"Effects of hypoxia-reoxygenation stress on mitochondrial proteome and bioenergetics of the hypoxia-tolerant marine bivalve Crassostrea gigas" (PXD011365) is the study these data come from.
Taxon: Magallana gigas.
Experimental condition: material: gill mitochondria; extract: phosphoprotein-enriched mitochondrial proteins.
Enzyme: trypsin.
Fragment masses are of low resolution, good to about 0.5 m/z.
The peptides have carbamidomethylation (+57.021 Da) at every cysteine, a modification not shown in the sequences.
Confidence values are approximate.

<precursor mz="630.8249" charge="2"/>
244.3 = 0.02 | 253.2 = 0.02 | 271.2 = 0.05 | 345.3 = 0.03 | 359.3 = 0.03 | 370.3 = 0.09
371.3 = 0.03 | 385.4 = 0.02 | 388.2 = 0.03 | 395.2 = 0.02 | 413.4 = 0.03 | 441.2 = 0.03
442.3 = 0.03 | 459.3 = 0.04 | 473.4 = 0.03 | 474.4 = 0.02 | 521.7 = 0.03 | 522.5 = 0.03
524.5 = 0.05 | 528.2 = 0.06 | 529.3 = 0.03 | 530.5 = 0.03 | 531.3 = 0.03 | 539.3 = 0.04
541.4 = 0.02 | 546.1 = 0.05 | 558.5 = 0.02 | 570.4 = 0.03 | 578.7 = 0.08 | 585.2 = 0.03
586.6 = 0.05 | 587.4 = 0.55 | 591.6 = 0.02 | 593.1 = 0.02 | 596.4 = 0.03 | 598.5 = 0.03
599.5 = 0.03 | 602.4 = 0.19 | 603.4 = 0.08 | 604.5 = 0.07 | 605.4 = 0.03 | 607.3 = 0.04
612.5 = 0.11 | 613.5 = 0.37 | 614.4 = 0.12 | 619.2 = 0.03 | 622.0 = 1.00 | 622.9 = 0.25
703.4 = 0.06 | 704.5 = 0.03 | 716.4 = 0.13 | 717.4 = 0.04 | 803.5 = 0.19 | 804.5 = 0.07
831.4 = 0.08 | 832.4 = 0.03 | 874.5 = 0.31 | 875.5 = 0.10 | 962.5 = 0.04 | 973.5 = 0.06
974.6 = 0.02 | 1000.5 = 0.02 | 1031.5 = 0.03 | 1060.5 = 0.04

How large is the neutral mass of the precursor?
Subtract 1.00728 from the m/z and multiply the result by 2: 1259.635 Da.

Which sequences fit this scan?
* QTSIQTEQTPK (prob. 99%)

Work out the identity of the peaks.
{"244.3": "y2", "345.3": "y3", "413.4": "b4-17", "473.4": "y4", "541.4": "b5-17", "602.4": "y5", "603.4": "y5 iso1", "622.0": "prec-18^2", "703.4": "y6", "704.5": "y6 iso1", "831.4": "y7", "832.4": "y7 iso1", "1000.5": "b9-17", "1031.5": "y9"}

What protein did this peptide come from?
Uncharacterized protein (A0A8W8ICV2), residues 94 to 104 (not unique: other genes encoding it, 2).

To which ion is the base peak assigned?
The identity of the m/z 622.0 peak is prec-18^2: the whole peptide after loss of water.

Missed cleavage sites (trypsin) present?
Missed cleavages: none.